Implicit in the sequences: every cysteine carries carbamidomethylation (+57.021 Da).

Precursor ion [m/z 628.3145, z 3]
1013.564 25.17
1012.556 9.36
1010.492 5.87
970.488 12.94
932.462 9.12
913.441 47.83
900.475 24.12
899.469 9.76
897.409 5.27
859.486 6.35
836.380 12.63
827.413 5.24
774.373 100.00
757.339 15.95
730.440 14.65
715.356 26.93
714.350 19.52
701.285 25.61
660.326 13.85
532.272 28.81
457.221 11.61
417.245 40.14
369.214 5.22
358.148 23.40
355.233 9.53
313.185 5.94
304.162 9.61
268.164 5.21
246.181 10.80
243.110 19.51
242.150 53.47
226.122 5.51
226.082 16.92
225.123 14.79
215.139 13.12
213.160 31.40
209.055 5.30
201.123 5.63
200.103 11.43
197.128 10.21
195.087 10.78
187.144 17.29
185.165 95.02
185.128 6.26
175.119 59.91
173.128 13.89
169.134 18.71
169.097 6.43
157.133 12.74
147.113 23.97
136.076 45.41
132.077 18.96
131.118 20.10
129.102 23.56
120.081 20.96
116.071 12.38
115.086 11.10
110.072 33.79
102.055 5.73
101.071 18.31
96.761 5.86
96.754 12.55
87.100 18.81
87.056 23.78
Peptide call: IVYGHLDDPVNQDIER
Confidence: 99%
Monoisotopic mass: 1881.9221 Da
Precursor error: -0.2 ppm
Matched intensity: 54%
Protein match: Aconitate hydratase, mitochondrial (TRIADDRAFT_35443, B3RMW1)
Location: 36-51
Observed mass: 1881.922 Da
Assigned peaks:
175.119 y1
304.162 y2
417.245 y3
532.272 y4
660.326 y5
774.373 y6
970.488 y8
213.160 b2
913.441 b8
457.221 b8++
1010.492 b9
757.339 y6-NH3
185.165 a2
169.134 int. PV-CO
195.087 int. GH
197.128 int. PV
243.110 int. NQ
358.148 int. YGH
87.056 N immonium
101.071 Q immonium
102.055 E immonium
110.072 H immonium
136.076 Y immonium

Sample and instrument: The sample was prepared from Trichoplax sp. H2. Experimental condition: material: whole animals. The sample was digested using trypsin. Instrument and fragmentation method: Q Exactive, HCD.